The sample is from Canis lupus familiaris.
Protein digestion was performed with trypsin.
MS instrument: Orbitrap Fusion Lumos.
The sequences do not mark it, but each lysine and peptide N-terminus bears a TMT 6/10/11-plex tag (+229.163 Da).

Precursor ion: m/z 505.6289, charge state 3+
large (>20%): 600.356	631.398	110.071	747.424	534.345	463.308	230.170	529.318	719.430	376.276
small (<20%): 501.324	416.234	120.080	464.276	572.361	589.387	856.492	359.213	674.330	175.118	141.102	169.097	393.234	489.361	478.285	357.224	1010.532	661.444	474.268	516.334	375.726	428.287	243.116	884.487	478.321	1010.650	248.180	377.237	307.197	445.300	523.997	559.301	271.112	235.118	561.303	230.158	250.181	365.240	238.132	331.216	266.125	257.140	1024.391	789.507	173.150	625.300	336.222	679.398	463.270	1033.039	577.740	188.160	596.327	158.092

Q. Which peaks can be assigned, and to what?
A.
y(1): 376.276
y(2): 463.308
y(3): 534.345
y(4): 631.398
b(1): 359.213
b(2): 416.234
b(3): 529.318
b(4): 600.356
b(5): 747.424
b(6): 884.487
y(2)-18: 445.300
y(3)-18: 516.334
y(4)-18^2+: 307.197
y(5)-18^2+: 375.726
b(9)-18^2+: 561.303
a(1): 331.216
a(3): 501.324
a(4): 572.361
a(5): 719.430
a(6): 856.492
int PA-28: 141.102
int PA: 169.097
int HP: 235.118
imm. H: 110.071
imm. F: 120.080
cleaved tag: 230.170

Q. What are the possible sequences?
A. EGIAFHPASK (0.99)

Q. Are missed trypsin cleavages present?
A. None were missed.

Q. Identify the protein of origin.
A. Desmoglein-3 (DSG3, Q7YRU7), residues 378 to 387 (not unique: other genes encoding it, 1).

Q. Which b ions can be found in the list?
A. b1, b2, b3, b4, b5 and b6.

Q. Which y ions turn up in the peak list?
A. y1, y2, y3 and y4.